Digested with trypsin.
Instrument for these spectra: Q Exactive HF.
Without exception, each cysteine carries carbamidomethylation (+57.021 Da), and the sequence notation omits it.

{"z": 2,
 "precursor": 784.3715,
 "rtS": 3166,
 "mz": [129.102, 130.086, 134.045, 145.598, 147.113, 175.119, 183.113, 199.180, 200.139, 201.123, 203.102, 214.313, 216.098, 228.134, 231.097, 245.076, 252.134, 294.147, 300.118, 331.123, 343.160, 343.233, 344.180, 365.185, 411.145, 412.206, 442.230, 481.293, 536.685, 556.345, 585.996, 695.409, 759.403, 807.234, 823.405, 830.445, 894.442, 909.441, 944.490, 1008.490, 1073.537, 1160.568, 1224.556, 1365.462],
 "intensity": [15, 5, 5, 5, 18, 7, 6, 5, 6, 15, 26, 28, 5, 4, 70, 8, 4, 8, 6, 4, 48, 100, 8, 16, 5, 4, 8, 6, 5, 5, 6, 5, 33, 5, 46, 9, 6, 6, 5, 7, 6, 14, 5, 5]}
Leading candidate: TELSENAPTM(+15.99)IAM(+15.99)K, firm, 99%
PTMs: oxidation on M10 and oxidation on M13 | Elemental formula: C64H110N16O25S2 | Calculated monoisotopic mass: 1566.7269 Da | Precursor error: +1.0 ppm | Share of listed intensity explained: 49% | Backbone bonds with an ion: 8 of 13 | Measured neutral mass: 1566.728 Da | Order not fixed by the main ion series: T1-E2, S4-E5, P8-I11
Ions assigned:
129.102 → y1-H2O
130.086 → y1-NH3
147.113 → y1
203.102 → a2
231.097 → b2
294.147 → y2
331.123 → int(SEN)
344.180 → b3
365.185 → y3
412.206 → y7^2+
759.403 → y7-CH4SO
823.405 → y7
830.445 → y8-CH4SO
894.442 → y8
944.490 → y9-CH4SO
1008.490 → y9
1160.568 → y11-CH4SO
1224.556 → y11